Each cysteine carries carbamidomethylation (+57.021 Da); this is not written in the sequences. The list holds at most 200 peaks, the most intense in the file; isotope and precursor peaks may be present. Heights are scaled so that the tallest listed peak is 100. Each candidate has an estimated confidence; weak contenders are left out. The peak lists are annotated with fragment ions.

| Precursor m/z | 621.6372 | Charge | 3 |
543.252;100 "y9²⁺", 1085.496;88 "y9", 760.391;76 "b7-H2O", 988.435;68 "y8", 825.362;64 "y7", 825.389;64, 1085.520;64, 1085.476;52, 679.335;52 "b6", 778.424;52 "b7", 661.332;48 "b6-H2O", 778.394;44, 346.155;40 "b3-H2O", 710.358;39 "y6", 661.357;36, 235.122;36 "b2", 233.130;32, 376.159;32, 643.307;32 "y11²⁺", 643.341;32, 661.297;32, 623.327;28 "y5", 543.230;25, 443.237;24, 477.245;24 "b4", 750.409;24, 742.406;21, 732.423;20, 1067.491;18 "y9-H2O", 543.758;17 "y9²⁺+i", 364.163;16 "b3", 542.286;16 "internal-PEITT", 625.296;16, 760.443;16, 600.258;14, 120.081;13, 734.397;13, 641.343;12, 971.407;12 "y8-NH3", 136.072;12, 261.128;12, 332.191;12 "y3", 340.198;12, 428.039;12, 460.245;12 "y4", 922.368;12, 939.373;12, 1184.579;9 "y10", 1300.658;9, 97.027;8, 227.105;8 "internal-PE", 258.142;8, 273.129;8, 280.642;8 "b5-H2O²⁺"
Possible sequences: {"HPEITTVPYDSYQNAK": "very high, 99%"}
Elemental formula: C83H123N21O28 | Calculated monoisotopic mass: 1861.8846 Da | Error: +2.7 ppm | Bonds covered: 12 of 15 | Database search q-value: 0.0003 | Organism: Escherichia coli | Order not fixed by the main ion series: H1-P2, N14-K16

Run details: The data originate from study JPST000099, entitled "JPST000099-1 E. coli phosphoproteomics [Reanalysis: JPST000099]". Sample origin: Escherichia coli. Recorded for this sample: extract: phosphopeptide enrichment. Digested with trypsin. Spectra were acquired on TripleTOF 5600.